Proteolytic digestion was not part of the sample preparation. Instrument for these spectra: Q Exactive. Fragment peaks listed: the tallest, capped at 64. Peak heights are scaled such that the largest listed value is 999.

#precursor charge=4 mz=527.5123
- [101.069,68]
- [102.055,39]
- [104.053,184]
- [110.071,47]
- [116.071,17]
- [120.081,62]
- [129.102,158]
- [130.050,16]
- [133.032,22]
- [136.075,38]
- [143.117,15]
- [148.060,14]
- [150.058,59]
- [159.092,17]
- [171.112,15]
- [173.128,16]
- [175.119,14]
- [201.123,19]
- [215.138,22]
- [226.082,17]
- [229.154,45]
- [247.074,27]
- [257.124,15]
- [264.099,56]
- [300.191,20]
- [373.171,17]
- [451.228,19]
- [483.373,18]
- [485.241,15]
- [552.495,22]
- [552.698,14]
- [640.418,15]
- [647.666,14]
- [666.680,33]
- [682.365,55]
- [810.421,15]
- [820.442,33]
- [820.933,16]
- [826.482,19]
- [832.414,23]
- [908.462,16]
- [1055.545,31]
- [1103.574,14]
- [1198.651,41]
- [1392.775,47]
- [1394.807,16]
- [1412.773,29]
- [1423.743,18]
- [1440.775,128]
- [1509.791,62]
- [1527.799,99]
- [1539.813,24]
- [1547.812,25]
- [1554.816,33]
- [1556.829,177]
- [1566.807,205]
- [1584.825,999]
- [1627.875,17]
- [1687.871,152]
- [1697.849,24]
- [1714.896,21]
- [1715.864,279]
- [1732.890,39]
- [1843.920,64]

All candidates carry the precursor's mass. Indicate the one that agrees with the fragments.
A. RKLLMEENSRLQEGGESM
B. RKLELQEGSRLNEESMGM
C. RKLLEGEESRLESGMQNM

Select C (RKLLEGEESRLESGMQNM). For the b and y ions, the match counts are 2 for A, 2 for B and 10 for C.

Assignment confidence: 99%
Annotation: 150.058: y(1); 264.099: y(2); 640.418: b(5); 826.482: b(7); 1198.651: b(10); 1440.775: b(12); 1527.799: b(13); 1584.825: b(14); 1715.864: b(15); 1843.920: b(16); 247.074: y(2)-NH3; 1423.743: b(12)-NH3; 1509.791: b(13)-H2O; 1566.807: b(14)-H2O; 1697.849: b(15)-H2O; 1412.773: a(12); 1556.829: a(14); 1687.871: a(15); 101.069: imm(Q); 102.055: imm(E); 104.053: imm(M)